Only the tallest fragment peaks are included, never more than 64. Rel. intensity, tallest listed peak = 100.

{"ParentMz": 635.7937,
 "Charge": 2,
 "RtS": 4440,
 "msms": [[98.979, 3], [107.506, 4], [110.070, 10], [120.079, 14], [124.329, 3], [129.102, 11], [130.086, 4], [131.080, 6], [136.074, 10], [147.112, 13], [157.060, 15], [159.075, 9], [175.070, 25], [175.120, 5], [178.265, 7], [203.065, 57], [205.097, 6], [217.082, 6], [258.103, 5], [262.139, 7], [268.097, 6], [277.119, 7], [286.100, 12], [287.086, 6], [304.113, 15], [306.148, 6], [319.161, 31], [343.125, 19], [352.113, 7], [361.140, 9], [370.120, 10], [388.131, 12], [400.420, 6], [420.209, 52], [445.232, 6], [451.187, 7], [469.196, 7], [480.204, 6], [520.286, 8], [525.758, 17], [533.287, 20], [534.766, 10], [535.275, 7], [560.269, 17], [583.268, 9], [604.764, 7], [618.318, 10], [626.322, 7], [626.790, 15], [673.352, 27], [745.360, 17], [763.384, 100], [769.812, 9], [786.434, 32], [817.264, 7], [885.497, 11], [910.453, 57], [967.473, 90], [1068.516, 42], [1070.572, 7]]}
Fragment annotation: 147.112 is y1, 262.139 is y2, 319.161 is y3, 420.209 is y4, 533.287 is y5, 763.384 is y7, 910.453 is y8, 967.473 is y9, 1068.516 is y10, 534.766 is y10^2+, 203.065 is b2, 304.113 is b3, 361.140 is b4, 129.102 is y1-H2O, 130.086 is y1-NH3, 525.758 is y10-H2O^2+, 583.268 is y11-H2O^2+, 286.100 is b3-H2O, 343.125 is b4-H2O, 175.070 is a2, 626.790 is p-H2O^2+, 131.080 is internal-TG-CO, 159.075 is internal-TG, 205.097 is internal-GF, 217.082 is internal-DT, 277.119 is internal-FE, 445.232 is internal-ETLT, 120.079 is immonium F
Suggested sequence: SDTGFETLTGDK (prob. 99%)
PTMs: none
Elemental formula: C53H83N13O23
Monoisotopic mass: 1269.5725 Da
Mass error: +0.3 ppm
Intensity explained: 69%
Specificity: one end was not made by the enzyme
Order not shown by the fragments: S1-D2, E6-T7

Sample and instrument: Sample details: organism: Saccharomyces cerevisiae. Cleavage enzyme: trypsin. Ion dissociation was performed by HCD.